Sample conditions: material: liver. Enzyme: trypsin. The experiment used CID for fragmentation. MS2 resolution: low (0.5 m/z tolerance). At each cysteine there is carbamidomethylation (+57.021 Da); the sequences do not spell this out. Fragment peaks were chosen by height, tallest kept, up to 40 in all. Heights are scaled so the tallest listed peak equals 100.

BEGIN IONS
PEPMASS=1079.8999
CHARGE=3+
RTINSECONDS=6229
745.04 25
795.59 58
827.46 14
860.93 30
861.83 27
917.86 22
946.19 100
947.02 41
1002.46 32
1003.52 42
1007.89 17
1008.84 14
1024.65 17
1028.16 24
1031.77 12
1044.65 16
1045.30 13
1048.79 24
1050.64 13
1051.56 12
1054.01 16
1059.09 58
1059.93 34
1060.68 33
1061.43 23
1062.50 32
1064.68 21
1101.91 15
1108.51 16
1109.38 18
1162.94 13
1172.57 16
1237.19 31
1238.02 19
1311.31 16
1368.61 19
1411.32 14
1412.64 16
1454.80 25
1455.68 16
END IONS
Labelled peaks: y12++ (745.04), y13++ (795.59), y14++ (860.93), y15++ (917.86), y16++ (946.19), y17++ (1002.46), y18++ (1059.09), y19++ (1108.51), y20++ (1172.57), y21++ (1237.19), y24++ (1411.32)
Call: SELSSNFEQVILGLMTPTVLYDVQELRR
P(correct): 0.90
Lower-ranked matches: none in contention
PTMs: none
Molecular formula: C143H233N37O46S
Calculated monoisotopic mass: 3236.6751 Da
Mass error: +0.9 ppm
Intensity explained: 40%
Backbone bonds with an ion: 11 of 27
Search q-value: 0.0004